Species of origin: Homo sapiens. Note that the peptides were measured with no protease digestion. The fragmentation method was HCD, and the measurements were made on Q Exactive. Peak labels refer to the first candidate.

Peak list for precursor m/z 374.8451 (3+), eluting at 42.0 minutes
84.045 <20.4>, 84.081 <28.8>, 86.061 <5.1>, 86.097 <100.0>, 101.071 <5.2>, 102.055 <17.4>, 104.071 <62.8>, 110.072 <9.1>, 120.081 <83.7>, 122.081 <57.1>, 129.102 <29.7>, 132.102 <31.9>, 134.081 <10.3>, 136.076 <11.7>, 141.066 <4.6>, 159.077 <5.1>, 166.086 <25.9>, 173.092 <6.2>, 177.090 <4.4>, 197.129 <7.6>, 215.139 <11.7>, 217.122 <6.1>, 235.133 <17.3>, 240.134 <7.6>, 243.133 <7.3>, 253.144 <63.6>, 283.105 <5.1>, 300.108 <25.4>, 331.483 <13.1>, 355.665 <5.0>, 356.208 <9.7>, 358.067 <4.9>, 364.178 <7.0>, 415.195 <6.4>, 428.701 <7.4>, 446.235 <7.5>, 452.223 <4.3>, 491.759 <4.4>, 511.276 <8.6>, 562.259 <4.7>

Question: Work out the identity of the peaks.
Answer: [(84.05, "immonium E-H2O"), (84.08, "immonium K-NH3"), (101.07, "immonium Q"), (102.06, "immonium E"), (110.07, "immonium H"), (120.08, "immonium F"), (166.09, "y1"), (240.13, "b2-H2O"), (355.67, "b6-NH3^2"), (364.18, "b6^2"), (428.70, "b7^2"), (452.22, "b4")]

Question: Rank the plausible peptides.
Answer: KEGHFQETF
ID confidence: 99%

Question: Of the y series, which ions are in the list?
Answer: y1.